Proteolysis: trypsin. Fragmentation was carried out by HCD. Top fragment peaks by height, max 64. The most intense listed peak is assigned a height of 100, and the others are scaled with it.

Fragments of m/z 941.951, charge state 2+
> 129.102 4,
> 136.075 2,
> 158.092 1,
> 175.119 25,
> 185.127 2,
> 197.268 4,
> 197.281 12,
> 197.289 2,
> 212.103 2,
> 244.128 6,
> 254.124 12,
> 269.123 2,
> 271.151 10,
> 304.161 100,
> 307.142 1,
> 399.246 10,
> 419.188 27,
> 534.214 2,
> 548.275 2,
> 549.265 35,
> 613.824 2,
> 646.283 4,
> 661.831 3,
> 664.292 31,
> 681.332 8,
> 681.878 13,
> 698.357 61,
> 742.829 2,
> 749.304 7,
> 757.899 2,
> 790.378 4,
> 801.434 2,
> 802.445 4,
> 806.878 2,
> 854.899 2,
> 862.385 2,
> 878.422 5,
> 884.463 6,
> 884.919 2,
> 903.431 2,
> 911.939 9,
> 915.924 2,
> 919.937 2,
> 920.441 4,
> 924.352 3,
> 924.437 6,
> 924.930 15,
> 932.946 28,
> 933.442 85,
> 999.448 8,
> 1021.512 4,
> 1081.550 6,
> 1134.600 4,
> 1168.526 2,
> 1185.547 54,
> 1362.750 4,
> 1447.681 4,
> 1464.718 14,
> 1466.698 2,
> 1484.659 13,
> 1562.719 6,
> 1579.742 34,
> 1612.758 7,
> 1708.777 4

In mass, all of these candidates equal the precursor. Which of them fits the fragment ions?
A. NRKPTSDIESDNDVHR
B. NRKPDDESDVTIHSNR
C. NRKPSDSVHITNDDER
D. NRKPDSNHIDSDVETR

The answer is NRKPSDSVHITNDDER, option C.

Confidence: 0.99
Labelled peaks: 175.119 y1; 304.161 y2; 419.188 y3; 534.214 y4; 749.304 y6; 862.385 y7; 999.448 y8; 1185.547 y10; 1484.659 y13; 742.829 y13^2; 1612.758 y14; 806.878 y14^2; 271.151 b2; 399.246 b3; 698.357 b6; 884.463 b8; 1021.512 b9; 1134.600 b10; 1464.718 b13; 1579.742 b14; 790.378 b14^2; 1708.777 b15; 854.899 b15^2; 158.092 y1-17; 1168.526 y10-17; 254.124 b2-17; 681.332 b6-17; 1447.681 b13-17; 1562.719 b14-17; 932.946 p-18^2; 933.442 p-17^2